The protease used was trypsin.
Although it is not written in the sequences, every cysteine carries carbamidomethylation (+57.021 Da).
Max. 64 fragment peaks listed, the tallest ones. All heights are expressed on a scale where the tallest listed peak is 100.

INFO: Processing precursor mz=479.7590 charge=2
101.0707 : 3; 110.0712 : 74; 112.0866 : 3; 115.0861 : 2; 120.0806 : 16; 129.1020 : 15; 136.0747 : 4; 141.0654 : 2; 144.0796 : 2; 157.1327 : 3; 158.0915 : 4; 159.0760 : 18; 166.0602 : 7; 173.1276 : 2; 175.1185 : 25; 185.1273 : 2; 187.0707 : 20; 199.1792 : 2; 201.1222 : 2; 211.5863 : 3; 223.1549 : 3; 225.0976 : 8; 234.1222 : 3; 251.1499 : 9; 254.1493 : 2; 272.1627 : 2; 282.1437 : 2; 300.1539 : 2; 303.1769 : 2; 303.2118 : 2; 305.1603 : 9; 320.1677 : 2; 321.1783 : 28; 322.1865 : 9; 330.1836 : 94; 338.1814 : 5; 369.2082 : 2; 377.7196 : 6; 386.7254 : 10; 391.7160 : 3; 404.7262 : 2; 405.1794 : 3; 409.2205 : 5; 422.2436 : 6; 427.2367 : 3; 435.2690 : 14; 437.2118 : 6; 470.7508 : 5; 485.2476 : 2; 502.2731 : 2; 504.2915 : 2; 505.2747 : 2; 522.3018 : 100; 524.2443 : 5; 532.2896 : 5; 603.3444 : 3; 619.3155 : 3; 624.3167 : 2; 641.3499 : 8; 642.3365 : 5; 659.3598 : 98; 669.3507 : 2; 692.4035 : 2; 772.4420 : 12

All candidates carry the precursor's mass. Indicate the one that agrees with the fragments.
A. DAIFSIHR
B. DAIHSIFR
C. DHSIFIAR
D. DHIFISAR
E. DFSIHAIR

B, DAIHSIFR. Counting the matched b and y ions gives 8 for A, 13 for B, 2 for C, 2 for D and 2 for E.

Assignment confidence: secure, 99%
Annotation: y4 (522.3018), y5 (659.3598), y5^2 (330.1836), H immonium (110.0712), y5-18^2 (321.1783), y1 (175.1185), b2 (187.0707), a2 (159.0760), F immonium (120.0806), y3 (435.2690), y6 (772.4420), y6^2 (386.7254), internal IH (251.1499), y2 (322.1865), y2-17 (305.1603), y5-18 (641.3499), internal HS (225.0976), b4 (437.2118), y6-18^2 (377.7196), y7^2 (422.2436), y5-17 (642.3365), b5 (524.2443), a4 (409.2205), internal IHS (338.1814), p-18^2 (470.7508), y1-17 (158.0915), internal AI-28 (157.1327), b6-18 (619.3155), internal IH-28 (223.1549), R-17 immonium (112.0866), internal SI (201.1222), y4-18 (504.2915), b3 (300.1539), y4-17 (505.2747), internal HSIF (485.2476), internal IHS-18 (320.1677), internal SI-28 (173.1276), b3-18 (282.1437), a3 (272.1627), internal AI (185.1273)